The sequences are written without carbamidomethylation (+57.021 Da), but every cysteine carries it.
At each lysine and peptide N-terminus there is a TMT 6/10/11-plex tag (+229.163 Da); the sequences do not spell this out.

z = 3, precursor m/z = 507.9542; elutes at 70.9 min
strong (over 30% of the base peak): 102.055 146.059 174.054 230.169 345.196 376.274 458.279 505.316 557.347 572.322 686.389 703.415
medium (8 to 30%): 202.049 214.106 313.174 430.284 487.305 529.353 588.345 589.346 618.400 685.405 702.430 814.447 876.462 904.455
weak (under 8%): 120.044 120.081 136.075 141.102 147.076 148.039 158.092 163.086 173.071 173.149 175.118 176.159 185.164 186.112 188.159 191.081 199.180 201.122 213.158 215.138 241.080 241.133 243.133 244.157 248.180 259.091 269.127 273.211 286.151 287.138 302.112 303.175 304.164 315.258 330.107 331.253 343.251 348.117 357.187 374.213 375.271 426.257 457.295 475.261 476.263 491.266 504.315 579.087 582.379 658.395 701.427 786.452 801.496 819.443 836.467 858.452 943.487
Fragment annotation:
102.055 → Imm-E
185.164 → int(LV-CO)
213.158 → int(LV)
215.138 → int(LE-CO)
230.169 → cleaved tag
243.133 → int(LE)
244.157 → y2-H2O++
330.107 → int(EW[Dioxidation]-H2O)
345.196 → b1
348.117 → int(EW[Dioxidation])
376.274 → y1
430.284 → a2
458.279 → b2
487.305 → y2-H2O
505.316 → y2
529.353 → a3
557.347 → b3
618.400 → y3
658.395 → a4
686.389 → b4
819.443 → y4-NH3
836.467 → y4
876.462 → a5
904.455 → b5
Likeliest peptide: DLVEW[Dioxidation]LEK (high, 90%)
Mods: dioxidation on W5
Formula: C64[13C]8H114N12[15N]2O21
Explained intensity: 56%
Backbone bonds with an ion: 7 of 7
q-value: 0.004
Protein: Acetyl-CoA carboxylase 1 (Acaca, Q5SWU9)
Residues: 2268-2275
Taxon: Mus musculus
Order not shown by the fragments: none

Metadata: Material from Mus musculus was analysed. Peptides were produced with trypsin as the protease. MS/MS on Q Exactive Plus, fragmentation by HCD.